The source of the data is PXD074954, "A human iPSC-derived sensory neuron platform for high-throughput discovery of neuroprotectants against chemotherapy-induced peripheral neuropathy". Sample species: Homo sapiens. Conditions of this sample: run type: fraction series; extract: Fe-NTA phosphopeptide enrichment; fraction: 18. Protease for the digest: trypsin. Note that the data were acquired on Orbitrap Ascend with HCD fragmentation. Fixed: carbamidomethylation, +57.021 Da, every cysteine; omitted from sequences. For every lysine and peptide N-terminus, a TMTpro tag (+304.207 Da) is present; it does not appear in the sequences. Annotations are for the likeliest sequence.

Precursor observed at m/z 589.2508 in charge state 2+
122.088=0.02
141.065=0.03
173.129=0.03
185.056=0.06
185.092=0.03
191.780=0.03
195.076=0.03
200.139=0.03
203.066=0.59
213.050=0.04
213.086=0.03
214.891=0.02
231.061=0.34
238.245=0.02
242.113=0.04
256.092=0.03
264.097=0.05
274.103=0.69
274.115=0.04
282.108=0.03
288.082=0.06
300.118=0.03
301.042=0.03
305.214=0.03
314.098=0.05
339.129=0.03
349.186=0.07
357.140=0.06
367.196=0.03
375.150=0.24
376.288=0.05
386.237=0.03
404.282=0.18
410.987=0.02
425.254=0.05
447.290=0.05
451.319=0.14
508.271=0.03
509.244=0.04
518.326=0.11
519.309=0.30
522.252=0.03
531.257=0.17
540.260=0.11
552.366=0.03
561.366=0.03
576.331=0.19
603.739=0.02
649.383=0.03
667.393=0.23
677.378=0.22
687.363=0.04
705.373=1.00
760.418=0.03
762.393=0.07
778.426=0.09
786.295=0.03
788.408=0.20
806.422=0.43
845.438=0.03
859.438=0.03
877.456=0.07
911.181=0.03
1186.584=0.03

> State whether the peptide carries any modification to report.
Yes, the following: phosphorylation on S7.

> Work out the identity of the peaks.
705.373 [b4] | 274.103 [y3-H3PO4] | 203.066 [y2-H3PO4] | 806.422 [b5] | 519.309 [b2] | 375.150 [y4-H3PO4] | 677.378 [a4] | 788.408 [b5-H2O] | 576.331 [b3] | 404.282 [b1] | 540.260 [precursor-H3PO4^2+] | 778.426 [a5] | 877.456 [b6] | 376.288 [a1] | 687.363 [b4-H2O] | 301.042 [y2] | 305.214 [tag ion]

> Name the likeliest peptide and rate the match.
VDGETAS[Phospho]D [0.99]

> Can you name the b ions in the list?
b1, b2, b3, b4, b5 and b6.